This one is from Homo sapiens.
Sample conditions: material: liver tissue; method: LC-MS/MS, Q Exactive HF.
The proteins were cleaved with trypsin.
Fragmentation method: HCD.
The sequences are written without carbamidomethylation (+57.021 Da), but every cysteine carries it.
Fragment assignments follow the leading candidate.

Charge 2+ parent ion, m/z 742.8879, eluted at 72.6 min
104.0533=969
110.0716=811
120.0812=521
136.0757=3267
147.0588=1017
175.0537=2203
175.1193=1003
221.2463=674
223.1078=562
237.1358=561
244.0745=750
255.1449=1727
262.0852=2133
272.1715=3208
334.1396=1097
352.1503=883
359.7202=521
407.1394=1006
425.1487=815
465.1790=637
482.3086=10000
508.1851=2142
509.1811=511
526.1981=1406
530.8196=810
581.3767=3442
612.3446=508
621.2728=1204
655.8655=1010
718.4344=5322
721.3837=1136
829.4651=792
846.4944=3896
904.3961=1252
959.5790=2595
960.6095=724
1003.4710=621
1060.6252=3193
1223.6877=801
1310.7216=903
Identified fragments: y1 = 175.1193, y2 = 272.1715, y4 = 482.3086, y5 = 581.3767, y6 = 718.4344, y6^2 = 359.7202, y7 = 846.4944, y8 = 959.5790, y9 = 1060.6252, y9^2 = 530.8196, y10 = 1223.6877, y10^2 = 612.3446, y11 = 1310.7216, y11^2 = 655.8655, b1 = 175.0537, b2 = 262.0852, b3 = 425.1487, b4 = 526.1981, b7 = 904.3961, b8 = 1003.4710, y2-17 = 255.1449, y7-17 = 829.4651, b2-18 = 244.0745, b3-18 = 407.1394, b4-18 = 508.1851, b5-18 = 621.2728, a1 = 147.0588, int. HV = 237.1358, int. SYT-18 = 334.1396, int. SYT = 352.1503, M immonium = 104.0533, H immonium = 110.0716, Y immonium = 136.0757
First choice: (+43.01)-MSYTLQHVPIPR [0.99]
Mass error: +0.5 ppm
Share of listed intensity explained: 93%
Bonds covered: 10 of 11
Stretches of unproven order: P9-I10